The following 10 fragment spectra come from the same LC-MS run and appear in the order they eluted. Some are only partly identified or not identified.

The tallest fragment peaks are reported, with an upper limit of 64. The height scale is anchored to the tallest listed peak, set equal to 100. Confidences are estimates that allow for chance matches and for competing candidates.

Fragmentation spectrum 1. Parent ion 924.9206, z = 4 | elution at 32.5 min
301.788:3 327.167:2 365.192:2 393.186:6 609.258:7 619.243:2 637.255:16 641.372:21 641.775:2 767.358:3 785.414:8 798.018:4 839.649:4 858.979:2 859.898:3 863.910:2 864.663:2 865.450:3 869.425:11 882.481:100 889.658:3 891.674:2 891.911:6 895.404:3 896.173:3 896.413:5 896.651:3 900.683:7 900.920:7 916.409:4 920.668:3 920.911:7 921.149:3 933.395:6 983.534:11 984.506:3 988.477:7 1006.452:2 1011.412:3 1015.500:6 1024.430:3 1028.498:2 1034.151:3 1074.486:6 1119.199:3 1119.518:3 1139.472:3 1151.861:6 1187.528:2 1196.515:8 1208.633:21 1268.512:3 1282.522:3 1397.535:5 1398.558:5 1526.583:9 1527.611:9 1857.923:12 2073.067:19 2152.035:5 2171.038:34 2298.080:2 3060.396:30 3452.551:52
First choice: DEPSAHPNYQEEEPTDKRPTS(+79.97)PQTPGSPGALQR
Match probability: 80%
Close rivals: DEPSAHPNYQEEEPTDKRPT(+79.97)SPQTPGSPGALQR (5%)
These differ only in where the modification sits.
Source protein: Uncharacterized protein (SMACR_07382, A0A8S8ZNN9)
Location: 68-100
Annotated peaks for the leading candidate:
301.788 3 ?
327.167 2 PQT internal
365.192 2 ?
393.186 6 PSAH internal
609.258 7 a6
619.243 2 b6-H2O
637.255 16 b6
641.372 21 y6
641.775 2 ?
767.358 3 y21³⁺
785.414 8 y8
798.018 4 ?
839.649 4 ?
858.979 2 ?
859.898 3 ?
863.910 2 ?
864.663 2 ?
865.450 3 y9-NH3
869.425 11 ?
882.481 100 y9
889.658 3 ?
891.674 2 ?
891.911 6 ?
895.404 3 ?
896.173 3 ?
896.413 5 ?
896.651 3 ?
900.683 7 ?
900.920 7 ?
916.409 4 ?
920.668 3 precursor-NH3⁴⁺
920.911 7 precursor-NH3⁴⁺ 13C
921.149 3 ?
933.395 6 ?
983.534 11 y10
984.506 3 ?
988.477 7 ?
1006.452 2 ?
1011.412 3 b9
1015.500 6 ?
1024.430 3 ?
1028.498 2 y19-H2O²⁺
1034.151 3 ?
1074.486 6 ?
1119.199 3 y30³⁺
1119.518 3 ?
1139.472 3 b10
1151.861 6 ?
1187.528 2 ?
1196.515 8 ?
1208.633 21 y12
1268.512 3 b11
1282.522 3 ?
1397.535 5 b12
1398.558 5 ?
1526.583 9 b13
1527.611 9 ?
1857.923 12 y17
2073.067 19 y20-H3PO4
2152.035 5 ?
2171.038 34 y20
2298.080 2 ?
3060.396 30 y27
3452.551 52 y31

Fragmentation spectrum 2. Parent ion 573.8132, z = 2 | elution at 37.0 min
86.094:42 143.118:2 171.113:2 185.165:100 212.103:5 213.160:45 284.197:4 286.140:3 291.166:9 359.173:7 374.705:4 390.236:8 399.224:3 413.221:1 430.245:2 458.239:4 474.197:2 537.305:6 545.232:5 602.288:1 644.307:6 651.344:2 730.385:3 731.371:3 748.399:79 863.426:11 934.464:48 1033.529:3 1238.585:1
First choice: LVADPNFVGSK
Match probability: 99%
Close rivals: none
Monoisotopic mass: 1145.6081 Da
Bonds covered: 8 of 10
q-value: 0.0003
Source protein: Phosphoglucomutase (SMACR_04221, A0A8S8ZTC5)
Location: 445-455
Annotated peaks:
86.094 42 ?
143.118 2 VA-CO internal
171.113 2 VA internal
185.165 100 a2
212.103 5 PN internal
213.160 45 b2
284.197 4 b3
286.140 3 VAD internal
291.166 9 y3
359.173 7 PNF internal
374.705 4 y7²⁺
390.236 8 y4
399.224 3 b4
413.221 1 ?
430.245 2 ?
458.239 4 PNFV internal
474.197 2 DPNF internal
537.305 6 y5
545.232 5 ?
602.288 1 ?
644.307 6 ?
651.344 2 y6
730.385 3 y7-H2O
731.371 3 y7-NH3
748.399 79 y7
863.426 11 y8
934.464 48 y9
1033.529 3 y10
1238.585 1 ?

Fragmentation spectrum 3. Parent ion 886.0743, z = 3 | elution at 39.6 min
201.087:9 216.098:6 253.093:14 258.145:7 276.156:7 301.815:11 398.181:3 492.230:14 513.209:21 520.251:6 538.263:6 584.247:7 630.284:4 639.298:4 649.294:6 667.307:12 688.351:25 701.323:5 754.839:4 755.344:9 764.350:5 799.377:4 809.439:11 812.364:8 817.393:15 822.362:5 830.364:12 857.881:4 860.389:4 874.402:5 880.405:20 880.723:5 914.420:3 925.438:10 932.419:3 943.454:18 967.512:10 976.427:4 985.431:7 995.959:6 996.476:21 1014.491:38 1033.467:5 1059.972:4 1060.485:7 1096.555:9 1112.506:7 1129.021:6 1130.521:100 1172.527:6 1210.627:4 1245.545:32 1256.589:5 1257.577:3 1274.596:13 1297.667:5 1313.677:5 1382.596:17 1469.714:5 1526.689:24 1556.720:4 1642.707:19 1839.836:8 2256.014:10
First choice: EALSHEYLAPYHDPTDEPVSEEK
Match probability: 99%
Close rivals: none
Monoisotopic mass: 2655.1977 Da
Bonds covered: 16 of 22
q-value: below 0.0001
Source protein: Mitogen-activated protein kinase (SMACR_09127, A0A8S8ZEY7)
Location: 292-314
Annotated peaks:
201.087 9 b2
216.098 6 ?
253.093 14 HD internal
258.145 7 y2-H2O
276.156 7 y2
301.815 11 ?
398.181 3 PYH internal
492.230 14 y4
513.209 21 PYHD internal
520.251 6 b5-H2O
538.263 6 b5
584.247 7 ?
630.284 4 ?
639.298 4 PTDEPV internal
649.294 6 b6-H2O
667.307 12 b6
688.351 25 y6
701.323 5 ?
754.839 4 b13-H2O²⁺
755.344 9 ?
764.350 5 ?
799.377 4 y7-H2O
809.439 11 ?
812.364 8 b14²⁺
817.393 15 y7
822.362 5 ?
830.364 12 b7
857.881 4 ?
860.389 4 ?
874.402 5 ?
880.405 20 precursor-NH3³⁺
880.723 5 ?
914.420 3 y8-H2O
925.438 10 b8-H2O
932.419 3 y8
943.454 18 b8
967.512 10 ?
976.427 4 ?
985.431 7 ?
995.959 6 ?
996.476 21 b9-H2O
1014.491 38 b9
1033.467 5 y9
1059.972 4 y18²⁺
1060.485 7 ?
1096.555 9 ?
1112.506 7 y10-H2O
1129.021 6 ?
1130.521 100 y10
1172.527 6 ?
1210.627 4 ?
1245.545 32 y11
1256.589 5 b11-H2O
1257.577 3 ?
1274.596 13 b11
1297.667 5 ?
1313.677 5 ?
1382.596 17 y12
1469.714 5 ?
1526.689 24 b13
1556.720 4 ?
1642.707 19 y14
1839.836 8 b16
2256.014 10 y19

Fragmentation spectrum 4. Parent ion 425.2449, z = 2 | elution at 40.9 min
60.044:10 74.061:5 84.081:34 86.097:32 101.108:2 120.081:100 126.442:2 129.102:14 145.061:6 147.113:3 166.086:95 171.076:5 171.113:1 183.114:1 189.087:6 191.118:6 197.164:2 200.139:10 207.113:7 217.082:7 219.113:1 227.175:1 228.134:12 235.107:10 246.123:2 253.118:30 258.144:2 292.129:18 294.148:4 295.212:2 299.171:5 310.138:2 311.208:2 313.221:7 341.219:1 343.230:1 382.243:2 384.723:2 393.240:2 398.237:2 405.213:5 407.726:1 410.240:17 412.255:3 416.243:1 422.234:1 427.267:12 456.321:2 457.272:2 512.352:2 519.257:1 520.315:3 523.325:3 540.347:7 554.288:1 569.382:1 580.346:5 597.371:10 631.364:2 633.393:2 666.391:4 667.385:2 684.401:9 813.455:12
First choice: KALNLGSF
Match probability: 99%
Close rivals: none
Monoisotopic mass: 848.4756 Da
Bonds covered: 6 of 7
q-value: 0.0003
Source protein: Obg-like ATPase 1 (SMACR_04940, A0A8S8ZFH1)
Location: 510-517
Annotated peaks:
60.044 10 imm(S)
74.061 5 ?
84.081 34 imm(K-NH3)
86.097 32 imm(L/I)
101.108 2 a1
120.081 100 imm(F)
126.442 2 ?
129.102 14 ?
145.061 6 GS internal
147.113 3 ?
166.086 95 y1
171.076 5 ?
171.113 1 LG internal
183.114 1 b2-NH3
189.087 6 ?
191.118 6 ?
197.164 2 ?
200.139 10 b2
207.113 7 ?
217.082 7 ?
219.113 1 ?
227.175 1 ?
228.134 12 LN internal
235.107 10 y2-H2O
246.123 2 ?
253.118 30 y2
258.144 2 LGS internal
292.129 18 y3-H2O
294.148 4 ?
295.212 2 b3-H2O
299.171 5 ALN internal
310.138 2 y3
311.208 2 ?
313.221 7 b3
341.219 1 LNL internal
343.230 1 ?
382.243 2 ?
384.723 2 ?
393.240 2 ?
398.237 2 LNLG internal
405.213 5 y4-H2O
407.726 1 ?
410.240 17 b4-NH3
412.255 3 ALNL internal
416.243 1 precursor-H2O²⁺
422.234 1 ?
427.267 12 b4
456.321 2 ?
457.272 2 ?
512.352 2 a5
519.257 1 y5-H2O
520.315 3 ?
523.325 3 b5-NH3
540.347 7 b5
554.288 1 ?
569.382 1 ?
580.346 5 b6-NH3
597.371 10 b6
631.364 2 ?
633.393 2 ?
666.391 4 b7-H2O
667.385 2 b7-NH3
684.401 9 b7
813.455 12 ?

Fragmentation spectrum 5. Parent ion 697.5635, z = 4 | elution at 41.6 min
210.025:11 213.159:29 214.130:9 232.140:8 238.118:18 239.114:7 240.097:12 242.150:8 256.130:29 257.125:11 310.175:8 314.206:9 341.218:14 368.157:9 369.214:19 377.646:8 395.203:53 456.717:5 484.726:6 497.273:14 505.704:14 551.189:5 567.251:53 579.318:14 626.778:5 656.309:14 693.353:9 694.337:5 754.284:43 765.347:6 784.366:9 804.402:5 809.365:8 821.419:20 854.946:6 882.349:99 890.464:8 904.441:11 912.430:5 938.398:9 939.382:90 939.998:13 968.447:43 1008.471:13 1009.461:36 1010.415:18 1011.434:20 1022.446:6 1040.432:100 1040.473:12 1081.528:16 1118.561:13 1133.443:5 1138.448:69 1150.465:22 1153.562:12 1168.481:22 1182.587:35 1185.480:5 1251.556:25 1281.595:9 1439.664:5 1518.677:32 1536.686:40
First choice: RGS(+79.97)TSGQQQQIPSALQTGGEEGDYGR
Match probability: 50%
Close rivals: RGSTS(+79.97)GQQQQIPSALQTGGEEGDYGR (30%); RGST(+79.97)SGQQQQIPSALQTGGEEGDYGR (15%)
These differ only in where the modification sits.
Source protein: Pyridoxamine 5'-phosphate oxidase N-terminal domain-containing protein (SMACR_01281, A0A8S8ZZQ0)
Location: 182-207
Annotated peaks for the leading candidate:
210.025 11 ?
213.159 29 ?
214.130 9 b2
232.140 8 y2
238.118 18 PSA-H2O internal
239.114 7 ?
240.097 12 ?
242.150 8 QI internal
256.130 29 PSA internal
257.125 11 QQ internal
310.175 8 ?
314.206 9 ?
341.218 14 ?
368.157 9 ?
369.214 19 IPSA internal
377.646 8 b7²⁺
395.203 53 y3
456.717 5 b9-H3PO4²⁺
484.726 6 ?
497.273 14 PSALQ internal
505.704 14 b9²⁺
551.189 5 b5-H2O
567.251 53 y5
579.318 14 ?
626.778 5 ?
656.309 14 b7-H3PO4
693.353 9 ?
694.337 5 ?
754.284 43 b7
765.347 6 ?
784.366 9 b8-H3PO4
804.402 5 ?
809.365 8 ?
821.419 20 ?
854.946 6 ?
882.349 99 b8
890.464 8 ?
904.441 11 b18-H3PO4²⁺
912.430 5 b9-H3PO4
938.398 9 ?
939.382 90 y9
939.998 13 ?
968.447 43 ?
1008.471 13 y19-H2O²⁺
1009.461 36 ?
1010.415 18 b9
1011.434 20 ?
1022.446 6 ?
1040.432 100 y10
1040.473 12 b10-H3PO4
1081.528 16 y20²⁺
1118.561 13 ?
1133.443 5 ?
1138.448 69 b10
1150.465 22 y11-H2O
1153.562 12 b11-H3PO4
1168.481 22 y11
1182.587 35 ?
1185.480 5 ?
1251.556 25 b11
1281.595 9 y12
1439.664 5 y14
1518.677 32 y15-H2O
1536.686 40 y15

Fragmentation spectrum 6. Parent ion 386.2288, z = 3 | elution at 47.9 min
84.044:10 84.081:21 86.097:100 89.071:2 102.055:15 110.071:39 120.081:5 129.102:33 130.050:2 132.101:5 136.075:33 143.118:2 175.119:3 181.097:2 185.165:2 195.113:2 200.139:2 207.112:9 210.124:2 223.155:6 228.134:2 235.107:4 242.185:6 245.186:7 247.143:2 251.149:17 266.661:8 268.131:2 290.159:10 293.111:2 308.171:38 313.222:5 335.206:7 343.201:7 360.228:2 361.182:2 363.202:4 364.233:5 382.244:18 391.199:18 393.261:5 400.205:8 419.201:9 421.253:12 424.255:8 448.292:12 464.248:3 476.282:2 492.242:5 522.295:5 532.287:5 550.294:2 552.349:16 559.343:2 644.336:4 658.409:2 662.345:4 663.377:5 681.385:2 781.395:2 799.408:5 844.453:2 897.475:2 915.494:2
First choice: LKAYEGLHLL
Match probability: 99%
Close rivals: none
Monoisotopic mass: 1155.6652 Da
Bonds covered: 9 of 9
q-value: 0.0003
Source protein: PCI domain-containing protein (SMACR_06143, A0A8S8ZEF2)
Location: 218-227
Annotated peaks:
84.044 10 imm(E-H2O)
84.081 21 imm(K-NH3)
86.097 100 imm(L/I)
89.071 2 ?
102.055 15 imm(E)
110.071 39 imm(H)
120.081 5 ?
129.102 33 ?
130.050 2 ?
132.101 5 y1
136.075 33 imm(Y)
143.118 2 ?
175.119 3 ?
181.097 2 ?
185.165 2 ?
195.113 2 ?
200.139 2 KA internal
207.112 9 AY-CO internal
210.124 2 ?
223.155 6 LH-CO internal
228.134 2 ?
235.107 4 AY internal
242.185 6 b2
245.186 7 y2
247.143 2 ?
251.149 17 LH internal
266.661 8 ?
268.131 2 ?
290.159 10 ?
293.111 2 YE internal
308.171 38 GLH internal
313.222 5 b3
335.206 7 ?
343.201 7 ?
360.228 2 ?
361.182 2 ?
363.202 4 KAY internal
364.233 5 y3-H2O
382.244 18 y3
391.199 18 ?
393.261 5 ?
400.205 8 ?
419.201 9 ?
421.253 12 GLHL internal
424.255 8 ?
448.292 12 a4
464.248 3 ?
476.282 2 b4
492.242 5 KAYE internal
522.295 5 y9²⁺
532.287 5 ?
550.294 2 ?
552.349 16 y5
559.343 2 ?
644.336 4 b6-H2O
658.409 2 ?
662.345 4 b6
663.377 5 y6-H2O
681.385 2 y6
781.395 2 ?
799.408 5 ?
844.453 2 y7
897.475 2 y8-H2O
915.494 2 y8

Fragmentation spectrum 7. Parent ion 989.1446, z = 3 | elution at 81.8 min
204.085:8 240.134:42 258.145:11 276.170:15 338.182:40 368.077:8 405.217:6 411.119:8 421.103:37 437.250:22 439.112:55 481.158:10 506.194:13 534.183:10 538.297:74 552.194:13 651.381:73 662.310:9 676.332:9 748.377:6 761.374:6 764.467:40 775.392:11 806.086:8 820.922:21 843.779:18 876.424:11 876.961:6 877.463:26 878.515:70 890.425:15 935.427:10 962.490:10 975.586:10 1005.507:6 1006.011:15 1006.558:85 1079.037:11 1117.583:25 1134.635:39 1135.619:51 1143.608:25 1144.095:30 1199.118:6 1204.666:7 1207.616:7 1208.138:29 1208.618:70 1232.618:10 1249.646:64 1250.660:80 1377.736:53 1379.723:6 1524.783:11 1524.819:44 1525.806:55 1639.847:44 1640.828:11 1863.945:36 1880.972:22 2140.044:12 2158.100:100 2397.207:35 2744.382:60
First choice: AC(+47.98)DTIEKFEQLDFKDQQNLLTVYR
Match probability: 85%
Close rivals: none
Monoisotopic mass: 2964.4175 Da
Bonds covered: 18 of 23
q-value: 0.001
Source protein: Importin N-terminal domain-containing protein (SMACR_05388, A0A8S8ZIZ8)
Location: 489-512
Annotated peaks:
204.085 8 ?
240.134 42 EK-H2O internal
258.145 11 EK internal
276.170 15 KF internal
338.182 40 y2
368.077 8 C(+47.98)DT internal
405.217 6 ?
411.119 8 a4
421.103 37 b4-H2O
437.250 22 y3
439.112 55 b4
481.158 10 C(+47.98)DTI internal
506.194 13 ?
534.183 10 b5-H2O
538.297 74 y4
552.194 13 b5
651.381 73 y5
662.310 9 ?
676.332 9 ?
748.377 6 ?
761.374 6 ?
764.467 40 y6
775.392 11 ?
806.086 8 ?
820.922 21 ?
843.779 18 ?
876.424 11 ?
876.961 6 y14²⁺
877.463 26 ?
878.515 70 y7
890.425 15 ?
935.427 10 ?
962.490 10 ?
975.586 10 ?
1005.507 6 y16²⁺
1006.011 15 ?
1006.558 85 y8
1079.037 11 y17²⁺
1117.583 25 y9-NH3
1134.635 39 y9
1135.619 51 ?
1143.608 25 ?
1144.095 30 ?
1199.118 6 y19-NH3²⁺
1204.666 7 ?
1207.616 7 y19²⁺
1208.138 29 ?
1208.618 70 ?
1232.618 10 y10-NH3
1249.646 64 y10
1250.660 80 y10 13C
1377.736 53 y11
1379.723 6 ?
1524.783 11 ?
1524.819 44 y12
1525.806 55 ?
1639.847 44 y13
1640.828 11 ?
1863.945 36 y15-NH3
1880.972 22 y15
2140.044 12 y17-NH3
2158.100 100 ?
2397.207 35 y19-NH3
2744.382 60 ?

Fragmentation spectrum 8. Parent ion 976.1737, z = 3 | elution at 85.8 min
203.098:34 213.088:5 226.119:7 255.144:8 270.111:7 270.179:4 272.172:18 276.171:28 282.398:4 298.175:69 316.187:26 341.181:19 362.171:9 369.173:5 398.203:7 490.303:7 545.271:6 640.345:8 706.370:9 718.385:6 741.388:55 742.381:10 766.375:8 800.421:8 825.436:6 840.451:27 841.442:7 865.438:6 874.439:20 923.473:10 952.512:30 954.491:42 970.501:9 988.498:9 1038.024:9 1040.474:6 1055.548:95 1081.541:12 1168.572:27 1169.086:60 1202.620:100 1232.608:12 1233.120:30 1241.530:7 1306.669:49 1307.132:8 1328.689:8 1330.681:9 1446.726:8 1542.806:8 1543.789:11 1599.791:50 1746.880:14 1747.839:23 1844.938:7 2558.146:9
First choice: TTIFKDFVEVFGPDKFTNVTN(-17.03)GITPR
Match probability: 70%
Close rivals: none
Annotated peaks:
203.098 34 ?
213.088 5 PD internal
226.119 7 ?
255.144 8 y2-NH3
270.111 7 ?
270.179 4 ?
272.172 18 y2
276.171 28 FK internal
282.398 4 ?
298.175 69 b3-H2O
316.187 26 b3
341.181 19 PDK internal
362.171 9 DFV internal
369.173 5 TN(-17.03)GI internal
398.203 7 GPDK internal
490.303 7 TIFK internal
545.271 6 ?
640.345 8 y6
706.370 9 b6
718.385 6 ?
741.388 55 y7
742.381 10 ?
766.375 8 ?
800.421 8 y15²⁺
825.436 6 ?
840.451 27 y8
841.442 7 ?
865.438 6 y16-NH3²⁺
874.439 20 ?
923.473 10 y17²⁺
952.512 30 b8
954.491 42 y9
970.501 9 precursor-NH3³⁺
988.498 9 ?
1038.024 9 ?
1040.474 6 ?
1055.548 95 y10
1081.541 12 b9
1168.572 27 y21²⁺
1169.086 60 ?
1202.620 100 y11
1232.608 12 y22²⁺
1233.120 30 y22²⁺ 13C
1241.530 7 ?
1306.669 49 ?
1307.132 8 ?
1328.689 8 ?
1330.681 9 ?
1446.726 8 ?
1542.806 8 y14
1543.789 11 ?
1599.791 50 y15
1746.880 14 y16
1747.839 23 ?
1844.938 7 ?
2558.146 9 ?

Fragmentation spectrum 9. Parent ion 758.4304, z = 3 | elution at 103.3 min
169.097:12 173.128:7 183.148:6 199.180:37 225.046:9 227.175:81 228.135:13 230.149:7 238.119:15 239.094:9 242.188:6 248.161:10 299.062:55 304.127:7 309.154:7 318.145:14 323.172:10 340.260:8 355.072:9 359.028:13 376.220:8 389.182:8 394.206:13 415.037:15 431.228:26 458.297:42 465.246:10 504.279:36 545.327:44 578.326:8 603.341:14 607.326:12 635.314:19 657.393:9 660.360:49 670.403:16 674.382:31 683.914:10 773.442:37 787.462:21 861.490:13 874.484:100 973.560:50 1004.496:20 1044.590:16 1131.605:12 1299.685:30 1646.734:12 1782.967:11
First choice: LLLPGYIGFPASAVTLDSPITK
Match probability: 99%
Close rivals: none
Monoisotopic mass: 2272.2719 Da
Bonds covered: 12 of 21
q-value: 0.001
Source protein: Inosine-5'-monophosphate dehydrogenase (SMACR_02848, A0A8S8ZTT4)
Location: 48-69
Annotated peaks:
169.097 12 PA internal
173.128 7 ?
183.148 6 ?
199.180 37 a2
225.046 9 ?
227.175 81 b2
228.135 13 ?
230.149 7 y2-H2O
238.119 15 ?
239.094 9 ?
242.188 6 ?
248.161 10 y2
299.062 55 ?
304.127 7 ?
309.154 7 ?
318.145 14 PGY internal
323.172 10 ?
340.260 8 b3
355.072 9 ?
359.028 13 ?
376.220 8 ?
389.182 8 ?
394.206 13 ?
415.037 15 ?
431.228 26 LPGY internal
458.297 42 y4
465.246 10 ?
504.279 36 ?
545.327 44 y5
578.326 8 ?
603.341 14 ?
607.326 12 ?
635.314 19 PGYIGF internal
657.393 9 b6
660.360 49 y6
670.403 16 ?
674.382 31 ?
683.914 10 ?
773.442 37 y7
787.462 21 ?
861.490 13 ?
874.484 100 y8
973.560 50 y9
1004.496 20 ?
1044.590 16 y10
1131.605 12 y11
1299.685 30 ?
1646.734 12 ?
1782.967 11 ?

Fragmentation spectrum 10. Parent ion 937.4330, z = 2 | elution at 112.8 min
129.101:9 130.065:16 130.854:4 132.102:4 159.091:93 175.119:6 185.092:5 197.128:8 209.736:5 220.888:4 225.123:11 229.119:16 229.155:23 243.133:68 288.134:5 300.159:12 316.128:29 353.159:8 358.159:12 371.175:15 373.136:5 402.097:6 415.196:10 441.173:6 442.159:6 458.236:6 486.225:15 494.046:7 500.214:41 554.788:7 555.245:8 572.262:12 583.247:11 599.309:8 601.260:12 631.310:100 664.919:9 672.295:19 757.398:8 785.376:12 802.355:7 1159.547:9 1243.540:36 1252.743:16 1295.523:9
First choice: ADLWDAIESGNAPSWEL
Match probability: 90%
Close rivals: none
Monoisotopic mass: 1872.8530 Da
Bonds covered: 7 of 16
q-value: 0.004
Source protein: Catalase (SMACR_06468, A0A8S8ZN54)
Location: 294-310
Annotated peaks:
129.101 9 ?
130.065 16 ?
130.854 4 ?
132.102 4 y1
159.091 93 imm(W)
175.119 6 ?
185.092 5 PS internal
197.128 8 ?
209.736 5 ?
220.888 4 ?
225.123 11 ?
229.119 16 DL internal
229.155 23 ?
243.133 68 y2-H2O
288.134 5 WE-CO internal
300.159 12 b3
316.128 29 WE internal
353.159 8 ?
358.159 12 ?
371.175 15 ?
373.136 5 ?
402.097 6 ?
415.196 10 DLW internal
441.173 6 ?
442.159 6 ?
458.236 6 a4
486.225 15 b4
494.046 7 ?
500.214 41 PSWE internal
554.788 7 ?
555.245 8 ?
572.262 12 ?
583.247 11 b5-H2O
599.309 8 ?
601.260 12 b5
631.310 100 y5
664.919 9 ?
672.295 19 b6
757.398 8 ?
785.376 12 b7
802.355 7 ?
1159.547 9 ?
1243.540 36 b12
1252.743 16 ?
1295.523 9 ?

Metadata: The sample originates from Sordaria macrospora. Proteogenomics study refining the genome annotation of the model fungus Sordaria macrospora by combining database searches, six-frame translation and de novo peptide sequencing. Wild-type mycelium was grown in different media (BMM, CM, SWG) and for different times (2 to 7 days) to cover developmental and physiological states, including detection of A-to-I RNA editing events. Experimental condition: strain: R19027 (wild type); genotype: wild type; genome: PRJNA391581; material: mycelium; time: 7 days; medium: BMM liquid medium; method: trypsin digestion, pH 8. Digestion: trypsin.